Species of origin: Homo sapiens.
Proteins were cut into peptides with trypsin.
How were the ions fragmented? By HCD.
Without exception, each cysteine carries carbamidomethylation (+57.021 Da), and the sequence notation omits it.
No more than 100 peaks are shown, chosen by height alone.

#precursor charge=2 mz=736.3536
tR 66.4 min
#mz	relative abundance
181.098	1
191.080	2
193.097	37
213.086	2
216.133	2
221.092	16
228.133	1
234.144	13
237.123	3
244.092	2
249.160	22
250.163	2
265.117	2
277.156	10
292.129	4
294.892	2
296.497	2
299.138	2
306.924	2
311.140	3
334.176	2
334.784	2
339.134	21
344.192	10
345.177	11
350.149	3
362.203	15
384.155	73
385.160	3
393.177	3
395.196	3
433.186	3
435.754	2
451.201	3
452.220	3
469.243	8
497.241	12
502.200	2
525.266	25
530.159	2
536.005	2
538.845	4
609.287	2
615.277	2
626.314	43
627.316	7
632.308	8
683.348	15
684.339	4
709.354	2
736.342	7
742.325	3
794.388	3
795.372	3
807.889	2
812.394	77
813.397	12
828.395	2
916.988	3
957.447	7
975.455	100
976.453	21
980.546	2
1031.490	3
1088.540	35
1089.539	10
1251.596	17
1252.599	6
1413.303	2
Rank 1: GYYLYWTYQSK
How sure: 99%
Not ruled out: n/a
Modifications: none | Precursor error: +7.3 ppm | Source protein: 1-phosphatidylinositol 4,5-bisphosphate phosphodiesterase beta-2 (PLCB2, Q00722) | Measured neutral mass: 1470.693 Da | Residues whose order the peaks leave open: G1-Y2, S10-K11
Fragment matches:
193.097: a2
216.133: y2-18
221.092: b2
234.144: y2
237.123: int(TY-28)
249.160: int(YL-28)
250.163: int(YL-28) M+1
265.117: int(TY)
277.156: int(YL)
292.129: int(YQ)
344.192: y3-18
345.177: y3-17
350.149: int(YW)
362.203: y3
384.155: b3
385.160: b3 M+1
393.177: int(TYQ)
469.243: a4
497.241: b4
525.266: y4
609.287: y5-17
626.314: y5
627.316: y5 M+1
736.342: parent^2+
794.388: y6-18
795.372: y6-17
812.394: y6
813.397: y6 M+1
957.447: y7-18
975.455: y7
976.453: y7 M+1
1088.540: y8
1089.539: y8 M+1
1251.596: y9
1252.599: y9 M+1